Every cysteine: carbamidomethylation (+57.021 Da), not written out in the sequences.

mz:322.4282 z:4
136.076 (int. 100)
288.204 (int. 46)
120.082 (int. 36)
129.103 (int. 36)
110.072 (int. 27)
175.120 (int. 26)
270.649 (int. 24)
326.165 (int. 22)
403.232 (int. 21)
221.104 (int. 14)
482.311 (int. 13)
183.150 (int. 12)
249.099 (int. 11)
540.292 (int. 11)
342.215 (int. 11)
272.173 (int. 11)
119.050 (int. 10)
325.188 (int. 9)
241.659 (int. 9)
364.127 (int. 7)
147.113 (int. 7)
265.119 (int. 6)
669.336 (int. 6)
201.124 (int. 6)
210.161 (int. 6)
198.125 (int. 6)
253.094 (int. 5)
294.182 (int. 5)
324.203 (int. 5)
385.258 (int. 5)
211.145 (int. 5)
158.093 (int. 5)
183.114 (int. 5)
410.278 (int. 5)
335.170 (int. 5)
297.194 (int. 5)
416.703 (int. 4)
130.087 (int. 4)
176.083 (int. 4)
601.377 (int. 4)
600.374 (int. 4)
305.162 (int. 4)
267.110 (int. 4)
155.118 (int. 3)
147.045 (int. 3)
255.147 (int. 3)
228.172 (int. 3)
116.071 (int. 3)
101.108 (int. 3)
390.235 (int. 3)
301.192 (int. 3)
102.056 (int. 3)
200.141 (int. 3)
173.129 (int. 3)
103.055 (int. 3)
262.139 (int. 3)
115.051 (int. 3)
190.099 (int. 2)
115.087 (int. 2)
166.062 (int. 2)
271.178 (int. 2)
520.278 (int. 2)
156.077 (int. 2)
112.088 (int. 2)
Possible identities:
1. KVNLYEHDLR - 99%
Molecular formula: C57H91N17O17
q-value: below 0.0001
Taxon: Candida albicans
Peak annotations: a1 101.108, Imm-E 102.056, Imm-H 110.072, Imm-R-17 112.088, Imm-Y 136.076, y1-17 158.093, y1 175.120, b2-18 210.161, b2-17 211.145, b2 228.172, internal EH-18 249.099, internal HD 253.094, y4-17^2 262.139, internal EH 267.110, y4^2 270.649, y2-17 271.178, y2 288.204, b3-18 324.203, b3-17 325.188, y5-18^2 326.165, y5^2 335.170, b3 342.215, y3 403.232, y6^2 416.703, y4 540.292, y5 669.336

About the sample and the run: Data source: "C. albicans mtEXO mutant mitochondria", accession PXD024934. Origin (species): Candida albicans. Conditions of this sample: material: isolated mitochondria; extract: FASP trypsin digest. Proteins were proteolysed with trypsin. Acquired on LTQ Orbitrap Elite with HCD.